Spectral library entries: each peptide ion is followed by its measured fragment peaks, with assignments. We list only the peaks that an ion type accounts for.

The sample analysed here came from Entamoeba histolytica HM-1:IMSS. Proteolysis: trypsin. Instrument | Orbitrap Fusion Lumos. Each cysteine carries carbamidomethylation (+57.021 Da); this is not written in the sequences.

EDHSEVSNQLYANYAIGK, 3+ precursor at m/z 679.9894
899.46,1000 [y8];
204.13,826 [y2];
736.40,656 [y7];
1026.41,548 [b9];
697.28,542 [b6];
598.21,386 [b5];
349.15,361 [internal-YAN];
766.30,317 [b7-H2O];
317.22,292 [y3];
665.36,289 [y6];
513.71,266 [b9^2];
1012.55,253 [y9];
388.26,247 [y4];
420.19,236 [internal-ANYA];
784.31,229 [b7];
898.35,207 [b8];
449.68,204 [b8^2];
580.20,199 [b5-H2O];
1009.39,156 [b9-NH3];
551.32,144 [y5];
440.68,134 [b8-H2O^2]
ID confidence: 99%

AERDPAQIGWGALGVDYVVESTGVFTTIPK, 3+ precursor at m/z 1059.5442
244.17,1000 [y2];
1278.69,815 [y12];
881.45,687 [b8];
1179.63,628 [y11];
768.36,488 [b7];
1124.55,374 [b10];
591.29,356 [b11^2];
1252.61,351 [b12];
862.50,349 [y8];
1050.58,334 [y10];
1365.69,286 [b13];
626.81,282 [b12^2];
963.54,242 [y9];
1377.76,238 [y13];
706.41,225 [y6];
938.47,214 [b9];
1636.80,213 [b16];
1655.84,209 [y15];
1811.96,200 [y17];
853.45,197 [a8];
900.44,194 [b17^2];
559.34,171 [y5];
357.25,161 [y3];
472.22,153 [b4];
485.25,152 [internal-QIGW];
818.90,152 [b16^2];
1898.94,139 [b18];
1422.71,127 [b14];
378.17,121 [internal-VDY];
458.30,119 [y4];
640.30,113 [b6];
226.16,95 [y2-H2O];
999.51,95 [b19^2];
683.86,94 [b13^2 13C];
683.35,91 [b13^2];
1998.00,90 [b19];
562.78,88 [b10^2];
991.00,87 [b19-NH3^2];
1018.53,86 [y20-NH3^2];
385.21,86 [internal-LGVD]
ID confidence: 99%

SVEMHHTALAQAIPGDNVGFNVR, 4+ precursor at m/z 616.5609
592.32,1000 [y5];
603.29,648 [b11^2];
1074.53,543 [y10];
638.81,421 [b12^2];
384.15,333 [internal-PGDN];
539.26,304 [b10^2];
537.77,271 [y10^2];
503.74,232 [b9^2];
447.20,195 [b8^2];
1077.51,189 [b10];
270.11,181 [internal-PGD];
977.48,147 [y9];
200.10,136 [internal-AQ];
805.43,124 [y7];
1057.50,123 [y10-NH3];
1389.69,116 [b13];
1006.48,114 [b9];
529.26,112 [y10-NH3^2];
893.39,105 [b8];
535.30,104 [y4];
175.12,99 [y1];
1276.61,96 [b12];
691.39,90 [y6];
920.45,83 [y8];
187.11,74 [b2];
388.23,57 [y3];
316.15,54 [b3];
630.30,53 [b12-H2O^2 13C];
271.14,51 [internal-AQA];
483.22,50 [internal-PGDNV];
438.20,49 [b8-H2O^2];
185.13,48 [internal-AL];
1205.57,45 [b11];
319.14,43 [internal-GFN];
629.81,41 [b12-H2O^2];
594.28,38 [b11-H2O^2];
960.46,38 [y9-NH3];
721.31,37 [b6]
ID confidence: 99%

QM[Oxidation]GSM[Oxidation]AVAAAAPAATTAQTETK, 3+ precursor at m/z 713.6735
1118.57,1000 [y11];
559.79,292 [y11^2];
808.33,280 [b8];
169.10,231 [internal-AP];
737.29,213 [b7];
638.23,208 [b6];
240.13,193 [internal-AAP];
778.39,192 [y7];
1021.52,145 [y10];
677.35,136 [y6];
1100.55,129 [y11-H2O];
879.36,105 [b9];
720.27,105 [b7-NH3];
1189.60,104 [y12];
606.31,94 [y5];
248.16,93 [y2];
478.25,84 [y4];
341.18,83 [internal-PAAT];
621.20,81 [b6-NH3];
550.78,77 [y11-H2O^2];
791.31,73 [b8-NH3];
214.12,54 [internal-AAA];
862.34,53 [b9-NH3];
589.28,53 [y5-NH3];
1003.43,45 [b11-H2O]
ID confidence: 99%

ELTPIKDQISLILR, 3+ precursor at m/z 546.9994
601.40,1000 [y5];
215.14,784 [a2];
957.57,474 [y8];
648.41,390 [y11^2];
543.34,381 [y9^2];
1085.67,323 [y9];
401.29,319 [y3];
183.15,319 [internal-PI-CO];
514.37,284 [y4];
243.13,251 [b2];
175.12,241 [y1];
714.49,208 [y6];
326.17,204 [b3-H2O];
698.93,185 [y12^2];
842.55,181 [y7];
907.49,159 [b8-H2O];
288.20,143 [y2];
225.12,136 [b2-H2O];
211.14,134 [internal-PI];
582.33,130 [internal-PIKDQ];
201.12,129 [internal-IS];
173.13,128 [internal-IS-CO];
599.88,108 [y10^2];
199.11,79 [internal-TP];
271.18,79 [y2-NH3];
432.61,71 [y11^3];
171.11,66 [internal-TP-CO];
689.93,62 [y12-H2O^2];
339.24,59 [internal-PIK];
1198.75,58 [y10];
534.83,57 [y9-NH3^2];
454.27,56 [internal-PIKD];
695.41,52 [internal-PIKDQI];
825.52,45 [y7-NH3]
ID confidence: 99%